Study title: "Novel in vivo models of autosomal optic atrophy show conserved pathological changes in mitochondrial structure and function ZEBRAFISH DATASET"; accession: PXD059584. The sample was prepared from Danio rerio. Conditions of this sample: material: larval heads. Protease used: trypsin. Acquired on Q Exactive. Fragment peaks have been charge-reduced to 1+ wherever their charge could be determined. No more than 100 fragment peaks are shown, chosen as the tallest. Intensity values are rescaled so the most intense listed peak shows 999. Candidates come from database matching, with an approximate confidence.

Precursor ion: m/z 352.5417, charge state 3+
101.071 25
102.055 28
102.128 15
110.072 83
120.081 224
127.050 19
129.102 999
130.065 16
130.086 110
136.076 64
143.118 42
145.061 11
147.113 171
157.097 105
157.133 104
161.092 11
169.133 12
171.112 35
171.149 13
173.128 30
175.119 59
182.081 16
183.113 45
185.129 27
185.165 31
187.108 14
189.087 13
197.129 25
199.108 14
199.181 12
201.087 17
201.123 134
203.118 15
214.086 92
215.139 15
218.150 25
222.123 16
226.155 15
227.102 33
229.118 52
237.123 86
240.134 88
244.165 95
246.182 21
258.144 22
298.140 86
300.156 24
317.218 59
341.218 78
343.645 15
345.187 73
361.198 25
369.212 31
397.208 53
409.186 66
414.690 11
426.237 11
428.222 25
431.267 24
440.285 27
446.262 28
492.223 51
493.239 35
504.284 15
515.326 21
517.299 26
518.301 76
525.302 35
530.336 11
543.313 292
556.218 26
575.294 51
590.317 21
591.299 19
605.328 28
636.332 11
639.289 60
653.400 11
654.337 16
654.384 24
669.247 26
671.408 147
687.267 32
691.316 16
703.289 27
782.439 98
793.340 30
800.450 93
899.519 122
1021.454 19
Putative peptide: GVVEKPEAVK - very high
Modified residues: none
Formula: C47H82N12O15
Bonds covered: 8 of 9
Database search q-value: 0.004
Protein match: Chromobox homolog 3a (HP1 gamma homolog, Drosophila) (cbx3a, F1QNF2)
Position in protein: 74-83
Species: Danio rerio
Observed mass: 1054.603 Da
Stretches of unproven order: G1-V2
Peaks accounted for: 129.102 is a2, 543.313 is y5, 147.113 is y1, 671.408 is y6, 201.123 is int VE-CO, 899.519 is y8, 130.086 is y1-NH3, 157.097 is b2, 782.439 is y7-H2O, 800.450 is y7, 240.134 is int EK-H2O, 298.140 is int PEA, 317.218 is y3, 397.208 is b8-NH3^2, 229.118 is int VE, 143.118 is int AV-CO, 525.302 is y5-H2O, 171.112 is int AV, 227.102 is int PE, 102.055 is imm(E), 446.262 is y4, 361.198 is b7-H2O^2, 654.384 is y6-NH3, 300.156 is int EAV, 258.144 is int EK, 246.182 is y2, 201.087 is int EA, 226.155 is int KP, 199.108 is int PE-CO, 426.237 is int KPEA, 653.400 is y6-H2O